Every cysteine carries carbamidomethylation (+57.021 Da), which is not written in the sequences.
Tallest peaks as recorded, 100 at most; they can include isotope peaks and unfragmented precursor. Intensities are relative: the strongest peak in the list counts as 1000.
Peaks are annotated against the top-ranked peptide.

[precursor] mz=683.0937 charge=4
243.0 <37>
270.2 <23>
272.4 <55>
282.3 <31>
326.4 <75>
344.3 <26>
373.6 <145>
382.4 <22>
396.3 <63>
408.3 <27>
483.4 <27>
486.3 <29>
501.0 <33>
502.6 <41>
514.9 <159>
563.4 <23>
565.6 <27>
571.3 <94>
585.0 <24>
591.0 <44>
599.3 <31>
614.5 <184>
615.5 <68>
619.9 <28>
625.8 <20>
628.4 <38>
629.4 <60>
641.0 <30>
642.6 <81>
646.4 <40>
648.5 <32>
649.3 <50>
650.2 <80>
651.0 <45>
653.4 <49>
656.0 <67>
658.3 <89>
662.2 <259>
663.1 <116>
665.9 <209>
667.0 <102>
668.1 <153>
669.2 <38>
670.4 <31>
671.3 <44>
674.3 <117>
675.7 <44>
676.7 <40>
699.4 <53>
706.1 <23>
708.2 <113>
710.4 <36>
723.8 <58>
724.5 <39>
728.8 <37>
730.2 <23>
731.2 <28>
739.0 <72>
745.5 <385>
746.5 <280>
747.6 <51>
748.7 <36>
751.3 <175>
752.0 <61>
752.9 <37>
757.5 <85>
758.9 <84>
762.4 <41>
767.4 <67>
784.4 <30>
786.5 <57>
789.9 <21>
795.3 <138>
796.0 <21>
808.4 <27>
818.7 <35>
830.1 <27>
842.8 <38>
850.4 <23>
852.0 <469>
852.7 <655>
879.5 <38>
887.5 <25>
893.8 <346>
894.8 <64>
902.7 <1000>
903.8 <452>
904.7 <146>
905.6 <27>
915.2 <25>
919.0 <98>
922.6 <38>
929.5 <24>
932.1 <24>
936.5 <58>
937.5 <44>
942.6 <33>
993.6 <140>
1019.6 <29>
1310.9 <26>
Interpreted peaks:
  648.5 y5+
  745.5 y6+
  373.6 y6++
  708.2 y13++
  751.3 y14++
  922.6 y18++
  514.9 b11++
  658.3 b14++
  936.5 b20++
  795.3 b17++ or y15++
Possible peptides:
1. KAECAVGVAAAISSCGGPANIPCIISR: probable, 90%
Calculated mass: 2728.3459 Da
Explained intensity: 15%
Bonds covered: 7 of 26
Protein: Acanthaporin domain-containing protein (ACA1_116700, L8H629)
Organism: Acanthamoeba castellanii

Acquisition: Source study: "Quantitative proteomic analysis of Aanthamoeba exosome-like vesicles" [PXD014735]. Sample source (organism): Acanthamoeba castellanii. Conditions of this sample: strain: ATCC 30010; material: extracellular vesicles from culture supernatant; medium: PYG medium (proteose peptone yeast extract glucose); extract: exosome-like vesicle protein, trypsin digest, desalted. The digestion used trypsin. Mass spectrometer: LTQ Orbitrap. Fragmentation method: CID. Fragment masses are of low resolution, good to about 0.5 m/z.